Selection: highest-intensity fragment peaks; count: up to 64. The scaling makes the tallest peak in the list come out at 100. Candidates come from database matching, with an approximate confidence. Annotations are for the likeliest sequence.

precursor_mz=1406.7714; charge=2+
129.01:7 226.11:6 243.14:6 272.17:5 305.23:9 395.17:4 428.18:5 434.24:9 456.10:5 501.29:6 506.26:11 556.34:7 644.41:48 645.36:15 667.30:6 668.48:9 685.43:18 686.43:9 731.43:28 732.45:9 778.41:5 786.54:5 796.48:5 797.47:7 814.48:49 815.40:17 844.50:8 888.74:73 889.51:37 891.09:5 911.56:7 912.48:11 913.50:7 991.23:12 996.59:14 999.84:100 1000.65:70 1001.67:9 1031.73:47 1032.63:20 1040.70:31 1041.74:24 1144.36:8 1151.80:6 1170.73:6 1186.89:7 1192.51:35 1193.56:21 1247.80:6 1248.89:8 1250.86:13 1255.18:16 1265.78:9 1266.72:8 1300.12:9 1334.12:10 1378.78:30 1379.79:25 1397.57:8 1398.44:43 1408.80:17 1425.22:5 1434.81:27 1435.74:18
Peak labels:
305.23,y(3)
434.24,y(4)
644.41,y(6)
731.43,y(7)
844.50,y(8)
1040.70,y(10)
1434.81,y(14)
428.18,b(4)
556.34,b(5)
685.43,b(6)
814.48,b(7)
911.56,b(8)
1265.78,b(11)
1378.78,b(12)
1151.80,y(11)-18
991.23,y(19)-18(2+)
667.30,b(6)-18
668.48,b(6)-17
796.48,b(7)-18
797.47,b(7)-17
1247.80,b(11)-18
786.54,a(7)
1397.57,parent-18(2+)
645.36,y(6) iso1
686.43,b(6) iso1
732.45,y(7) iso1
815.40,b(7) iso1
1041.74,y(10) iso1
1266.72,b(11) iso1
1379.79,b(12) iso1
1435.74,y(14) iso1
Peptide call: TLVNKEEPPKELPPAEPVLSPLEGTK (99%)
Modifications: none | Formula: C127H210N30O41 | Theoretical neutral mass: 2811.5270 Da | Species: Mus musculus | Order not shown by the fragments: T1-N4, P9-E11, P13-E16, P17-V18, P21-L22, G24-K26

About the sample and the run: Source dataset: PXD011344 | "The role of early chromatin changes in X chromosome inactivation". Taxon: Mus musculus. Experimental condition: strain: TX1072 female embryonic stem cell line or derived clone; material: embryonic stem cell nuclear extract; extract: anti-FLAG immunoprecipitation, on-bead digest. Enzymatic digestion was performed using trypsin. Acquisition details: instrument Orbitrap Fusion, fragmentation HCD. Fragment m/z values are accurate only to about 0.5.